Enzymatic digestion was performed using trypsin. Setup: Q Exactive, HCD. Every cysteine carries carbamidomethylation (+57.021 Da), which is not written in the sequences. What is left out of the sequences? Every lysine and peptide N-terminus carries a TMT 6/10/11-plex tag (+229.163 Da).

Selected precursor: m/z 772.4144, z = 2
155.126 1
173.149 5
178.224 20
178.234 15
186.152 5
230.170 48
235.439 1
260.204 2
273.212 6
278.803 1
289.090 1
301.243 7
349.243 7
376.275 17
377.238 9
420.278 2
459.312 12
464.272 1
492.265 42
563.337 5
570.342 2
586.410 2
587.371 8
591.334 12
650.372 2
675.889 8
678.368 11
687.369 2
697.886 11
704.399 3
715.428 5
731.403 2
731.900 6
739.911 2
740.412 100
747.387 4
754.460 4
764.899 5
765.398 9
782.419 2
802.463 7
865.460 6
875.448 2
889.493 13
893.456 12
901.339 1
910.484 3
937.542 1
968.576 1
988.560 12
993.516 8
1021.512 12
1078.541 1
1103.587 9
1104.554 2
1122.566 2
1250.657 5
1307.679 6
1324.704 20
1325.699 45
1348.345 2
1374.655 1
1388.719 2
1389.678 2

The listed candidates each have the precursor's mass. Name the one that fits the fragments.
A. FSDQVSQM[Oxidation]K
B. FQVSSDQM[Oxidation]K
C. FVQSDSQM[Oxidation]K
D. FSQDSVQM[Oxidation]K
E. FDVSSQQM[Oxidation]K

Result: E, FDVSSQQM[Oxidation]K. The number of matched b and y ions is 5 for A, 4 for B, 4 for C, 5 for D and 8 for E.

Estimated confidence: 0.99
Marked peaks:
ion	m/z
y1	376.275
b1	377.238
b2	492.265
b3	591.334
b4	678.368
b5	765.398
b6	893.456
b7	1021.512
y2-64	459.312
y3-64	587.371
y4-64	715.428
y5-64	802.463
y6-64	889.493
y7-64	988.560
y8-64	1103.587
b5-18	747.387
b6-18	875.448
b8-64	1104.554
a1	349.243
a2	464.272
a3	563.337
a4	650.372
a6	865.460
a7	993.516
precursor-64^2	740.412
intact tag	230.170